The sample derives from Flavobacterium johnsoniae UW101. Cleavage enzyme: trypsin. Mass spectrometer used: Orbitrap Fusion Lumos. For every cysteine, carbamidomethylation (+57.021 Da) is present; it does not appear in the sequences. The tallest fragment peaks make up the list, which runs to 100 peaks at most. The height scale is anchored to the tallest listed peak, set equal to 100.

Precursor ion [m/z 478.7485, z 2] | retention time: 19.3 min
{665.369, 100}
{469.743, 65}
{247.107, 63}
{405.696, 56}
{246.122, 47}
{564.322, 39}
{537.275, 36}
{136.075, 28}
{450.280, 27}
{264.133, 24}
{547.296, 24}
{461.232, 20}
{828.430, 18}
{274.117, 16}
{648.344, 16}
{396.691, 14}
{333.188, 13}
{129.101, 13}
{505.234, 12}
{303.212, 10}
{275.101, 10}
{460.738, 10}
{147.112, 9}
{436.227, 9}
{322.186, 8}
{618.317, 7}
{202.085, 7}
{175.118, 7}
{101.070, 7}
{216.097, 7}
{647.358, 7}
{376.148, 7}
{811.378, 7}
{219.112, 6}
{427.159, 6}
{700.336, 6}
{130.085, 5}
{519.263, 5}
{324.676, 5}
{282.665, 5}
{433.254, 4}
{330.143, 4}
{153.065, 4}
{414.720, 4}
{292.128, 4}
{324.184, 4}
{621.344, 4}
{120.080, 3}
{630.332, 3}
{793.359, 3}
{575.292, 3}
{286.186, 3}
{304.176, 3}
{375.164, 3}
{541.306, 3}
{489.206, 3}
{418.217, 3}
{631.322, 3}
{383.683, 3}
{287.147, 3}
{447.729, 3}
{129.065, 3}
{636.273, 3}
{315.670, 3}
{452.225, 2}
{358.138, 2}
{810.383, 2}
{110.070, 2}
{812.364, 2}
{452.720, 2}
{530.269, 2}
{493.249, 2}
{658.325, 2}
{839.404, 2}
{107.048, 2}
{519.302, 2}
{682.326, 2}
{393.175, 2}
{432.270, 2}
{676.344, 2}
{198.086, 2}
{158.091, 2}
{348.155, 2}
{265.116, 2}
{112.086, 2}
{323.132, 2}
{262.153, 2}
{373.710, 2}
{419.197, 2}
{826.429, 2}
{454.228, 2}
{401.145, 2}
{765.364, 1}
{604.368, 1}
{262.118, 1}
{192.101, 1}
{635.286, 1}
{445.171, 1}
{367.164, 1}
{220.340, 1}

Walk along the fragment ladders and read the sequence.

The precursor has m/z 478.7485 and charge 2+, which gives a neutral mass of 955.482 Da.

y ladder (C-terminus first), start = water + proton (19.018):
y1 147.112: +128.094 = K
y2 303.212: +156.100 = R
y3 450.280: +147.068 = F
y4 564.322: +114.042 = N
y5 665.369: +101.047 = T
y6 828.430: +163.061 = Y
Step from the final y ion to the whole peptide (MH+): 128.06 = Q

We read the b series from the N-terminus, starting from a proton (1.007):
b2 292.128: +291.121 = a gap consistent with Q + Y
b3 393.175: +101.047 = T
b? 810.383: +417.208 = a stretch that the mass alone does not identify
Gap from the last b ion to MH+ - H2O: 128.10 = K

Assigned peptide QYTNFRK, theoretical mass 955.488 Da.

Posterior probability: 0.99
Marked peaks: 101.070 -> a1, 112.086 -> immonium R-NH3, 120.080 -> immonium F, 129.101 -> y1-H2O, 130.085 -> y1-NH3, 136.075 -> immonium Y, 147.112 -> y1, 198.086 -> int TN-H2O, 216.097 -> int TN, 247.107 -> int YT-H2O, 262.118 -> int NF, 264.133 -> a2, 265.116 -> int YT, 274.117 -> b2-H2O, 275.101 -> b2-NH3, 282.665 -> y4++, 286.186 -> y2-NH3, 292.128 -> b2, 303.212 -> y2, 304.176 -> int FR, 324.184 -> y5-H2O++, 324.676 -> y5-NH3++, 333.188 -> y5++, 375.164 -> b3-H2O, 376.148 -> b3-NH3, 393.175 -> b3, 396.691 -> b6-H2O++, 405.696 -> b6++, 414.720 -> y6++, 418.217 -> int NFR, 432.270 -> y3-H2O, 433.254 -> y3-NH3, 450.280 -> y3, 469.743 -> prec-H2O++, 489.206 -> b4-H2O, 519.263 -> int TNFR, 547.296 -> y4-NH3, 564.322 -> y4, 636.273 -> b5-H2O, 647.358 -> y5-H2O, 648.344 -> y5-NH3, 665.369 -> y5, 793.359 -> b6-NH3, 810.383 -> b6, 828.430 -> y6